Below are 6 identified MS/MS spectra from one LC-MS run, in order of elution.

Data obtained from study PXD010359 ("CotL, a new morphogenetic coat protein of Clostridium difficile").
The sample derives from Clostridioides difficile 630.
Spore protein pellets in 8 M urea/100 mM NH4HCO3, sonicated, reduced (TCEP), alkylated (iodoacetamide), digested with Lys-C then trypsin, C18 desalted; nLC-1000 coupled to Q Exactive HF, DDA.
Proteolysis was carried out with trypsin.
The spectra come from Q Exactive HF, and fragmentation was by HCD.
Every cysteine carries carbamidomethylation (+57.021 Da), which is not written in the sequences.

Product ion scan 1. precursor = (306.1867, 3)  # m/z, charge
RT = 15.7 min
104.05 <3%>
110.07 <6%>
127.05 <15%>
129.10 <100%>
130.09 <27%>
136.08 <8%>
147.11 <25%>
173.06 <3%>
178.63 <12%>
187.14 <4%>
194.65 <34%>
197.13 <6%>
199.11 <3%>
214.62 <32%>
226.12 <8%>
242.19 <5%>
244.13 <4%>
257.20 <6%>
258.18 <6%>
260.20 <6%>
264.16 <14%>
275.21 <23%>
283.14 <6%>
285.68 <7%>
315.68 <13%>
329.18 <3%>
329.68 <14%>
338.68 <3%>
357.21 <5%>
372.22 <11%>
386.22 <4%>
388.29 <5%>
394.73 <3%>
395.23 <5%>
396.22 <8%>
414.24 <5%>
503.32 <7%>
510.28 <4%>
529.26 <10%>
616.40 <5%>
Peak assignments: 147.11 [y1+ +K], 275.21 [y2+ +K], 388.29 [y3+ +L], 194.65 [y3++], 503.32 [y4+ +D], 616.40 [y5+ +I], 173.06 [b2+ +GD], 414.24 [b4+ +KI], 529.26 [b5+ +D], 129.10 [y1-H2O+], 130.09 [y1-NH3+], 257.20 [y2-H2O+], 258.18 [y2-NH3+], 283.14 [b3-H2O+], 396.22 [b4-H2O+], 199.11 [b4-NH3++], 357.21 [int. DKI]
Leading candidate: GDKIDLKK
Chance of being right: 0.99
Formula: C40H73N11O13; Mass error: -0.7 ppm; Taxon: Clostridioides difficile

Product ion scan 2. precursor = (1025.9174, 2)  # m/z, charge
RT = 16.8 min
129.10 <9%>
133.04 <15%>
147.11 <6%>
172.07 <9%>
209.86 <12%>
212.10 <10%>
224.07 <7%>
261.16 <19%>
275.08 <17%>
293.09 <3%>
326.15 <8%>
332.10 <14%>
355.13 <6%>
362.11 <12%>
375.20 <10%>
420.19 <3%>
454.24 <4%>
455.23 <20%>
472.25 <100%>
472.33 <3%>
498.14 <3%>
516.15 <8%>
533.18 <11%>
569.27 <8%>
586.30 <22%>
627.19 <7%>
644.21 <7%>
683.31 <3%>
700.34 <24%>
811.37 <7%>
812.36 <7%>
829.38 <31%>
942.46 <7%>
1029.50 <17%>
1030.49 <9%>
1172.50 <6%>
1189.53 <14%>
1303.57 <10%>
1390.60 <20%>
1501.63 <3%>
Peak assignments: 147.11 [y1+ +K], 261.16 [y2+ +N], 375.20 [y3+ +N], 472.25 [y4+ +P], 586.30 [y5+ +N], 700.34 [y6+ +N], 829.38 [y7+ +E], 942.46 [y8+ +I], 1029.50 [y9+ +S], 1189.53 [y10+ +C], 1303.57 [y11+ +N], 1390.60 [y12+ +S], 172.07 [b2+ +GN], 332.10 [b3+ +C], 533.18 [b5+ +NS], 129.10 [y1-H2O+], 454.24 [y4-H2O+], 455.23 [y4-NH3+], 569.27 [y5-NH3+], 683.31 [y6-NH3+], 811.37 [y7-H2O+], 812.36 [y7-NH3+], 1172.50 [y10-NH3+], 1501.63 [y13-NH3+], 516.15 [b5-NH3+], 644.21 [b6-NH3+], 212.10 [int. NP], 275.08 [int. NC], 326.15 [int. NNP], 362.11 [int. CNS], 133.04 [C(cam) immonium]
Leading candidate: GNCNSQSNCSIENNPNNK
Chance of being right: 0.99
Formula: C76H123N29O34S2; Mass error: -1.3 ppm; Taxon: Clostridioides difficile

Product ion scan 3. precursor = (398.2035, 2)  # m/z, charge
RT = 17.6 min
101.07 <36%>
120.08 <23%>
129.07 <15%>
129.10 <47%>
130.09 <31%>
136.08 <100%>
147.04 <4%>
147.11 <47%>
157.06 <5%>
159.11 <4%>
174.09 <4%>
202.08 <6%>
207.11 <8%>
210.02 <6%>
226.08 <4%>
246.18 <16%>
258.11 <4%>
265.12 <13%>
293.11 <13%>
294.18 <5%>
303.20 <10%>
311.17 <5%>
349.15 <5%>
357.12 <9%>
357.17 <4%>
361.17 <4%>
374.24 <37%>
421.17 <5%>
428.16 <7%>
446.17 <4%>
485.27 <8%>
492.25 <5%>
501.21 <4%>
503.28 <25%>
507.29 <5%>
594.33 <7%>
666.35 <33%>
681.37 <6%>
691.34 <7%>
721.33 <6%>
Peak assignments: 147.11 [y1+ +K], 246.18 [y2+ +V], 507.29 [y4+ +NF], 594.33 [y5+ +S], 681.37 [y6+ +S], 202.08 [b2+ +NS], 129.10 [y1-H2O+], 130.09 [y1-NH3+], 174.09 [a2+], 349.15 [int. SNF], 120.08 [F immonium]
Leading candidate: NSSNFVK
Chance of being right: 0.95
Formula: C34H54N10O12; Mass error: +0.2 ppm; Taxon: Clostridioides difficile

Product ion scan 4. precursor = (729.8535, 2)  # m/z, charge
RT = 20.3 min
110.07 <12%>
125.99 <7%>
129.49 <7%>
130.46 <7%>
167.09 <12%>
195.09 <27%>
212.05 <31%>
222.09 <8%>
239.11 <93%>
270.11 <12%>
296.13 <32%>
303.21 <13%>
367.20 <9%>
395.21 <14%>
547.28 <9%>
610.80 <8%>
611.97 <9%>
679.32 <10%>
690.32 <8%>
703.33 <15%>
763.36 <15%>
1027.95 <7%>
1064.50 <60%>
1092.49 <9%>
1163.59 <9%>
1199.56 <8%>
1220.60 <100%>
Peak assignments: 303.21 [y2+ +RK], 547.28 [y4+ +ED], 763.36 [y6+ +SE], 1064.50 [y9+ +GMI], 1163.59 [y10+ +V], 1220.60 [y11+ +G], 610.80 [y11++], 679.32 [y12++ +H], 239.11 [b2+ +TH], 296.13 [b3+ +G], 395.21 [b4+ +V], 167.09 [int. HG-CO], 195.09 [int. HG], 110.07 [H immonium]
Leading candidate: THGVGMISEEDRK
Chance of being right: 0.99
Formula: C59H99N19O22S; Mass error: -0.6 ppm; Taxon: Clostridioides difficile

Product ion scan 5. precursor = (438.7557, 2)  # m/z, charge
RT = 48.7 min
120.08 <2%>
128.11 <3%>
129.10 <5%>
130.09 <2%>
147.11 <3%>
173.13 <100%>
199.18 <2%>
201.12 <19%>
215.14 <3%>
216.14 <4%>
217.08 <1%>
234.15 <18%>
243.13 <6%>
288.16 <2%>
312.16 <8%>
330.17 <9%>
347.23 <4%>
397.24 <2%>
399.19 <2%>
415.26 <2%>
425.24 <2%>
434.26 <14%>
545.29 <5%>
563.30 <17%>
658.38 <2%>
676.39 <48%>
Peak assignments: 147.11 [y1+ +K], 234.15 [y2+ +S], 347.23 [y3+ +I], 434.26 [y4+ +S], 563.30 [y5+ +E], 676.39 [y6+ +L], 201.12 [b2+ +SL], 129.10 [y1-H2O+], 130.09 [y1-NH3+], 216.14 [y2-H2O+], 545.29 [y5-H2O+], 658.38 [y6-H2O+], 425.24 [b4-H2O+], 173.13 [a2+], 215.14 [int. LE-CO], 217.08 [int. ES], 243.13 [int. LE], 288.16 [int. SIS], 312.16 [int. LES-H2O], 330.17 [int. LES]
Leading candidate: SLLESISK
Chance of being right: 0.99
Formula: C38H69N9O14; Mass error: +0.5 ppm; Taxon: Clostridioides difficile

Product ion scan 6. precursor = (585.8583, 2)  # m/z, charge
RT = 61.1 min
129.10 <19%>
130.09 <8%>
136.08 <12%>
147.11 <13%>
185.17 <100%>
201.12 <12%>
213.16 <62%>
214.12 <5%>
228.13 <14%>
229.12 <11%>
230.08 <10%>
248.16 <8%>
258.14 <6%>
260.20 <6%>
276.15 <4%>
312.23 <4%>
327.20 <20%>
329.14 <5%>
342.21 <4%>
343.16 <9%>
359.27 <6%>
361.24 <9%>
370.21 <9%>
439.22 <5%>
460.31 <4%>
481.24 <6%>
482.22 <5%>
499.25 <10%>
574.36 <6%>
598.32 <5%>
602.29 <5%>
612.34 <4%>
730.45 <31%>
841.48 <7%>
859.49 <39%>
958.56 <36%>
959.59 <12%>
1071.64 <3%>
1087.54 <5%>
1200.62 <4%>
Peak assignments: 147.11 [y1+ +K], 248.16 [y2+ +T], 361.24 [y3+ +I], 460.31 [y4+ +V], 574.36 [y5+ +N], 730.45 [y7+ +GV], 859.49 [y8+ +E], 958.56 [y9+ +V], 1071.64 [y10+ +L], 213.16 [b2+ +VL], 312.23 [b3+ +V], 129.10 [y1-H2O+], 130.09 [y1-NH3+], 841.48 [y8-H2O+], 185.17 [a2+], 201.12 [int. VE-CO], 214.12 [int. VN], 229.12 [int. VE], 327.20 [int. NVI], 370.21 [int. GVNV]
Leading candidate: VLVEGVNVITK
Chance of being right: 0.99
Formula: C53H95N13O16; Mass error: +0.1 ppm; Taxon: Clostridioides difficile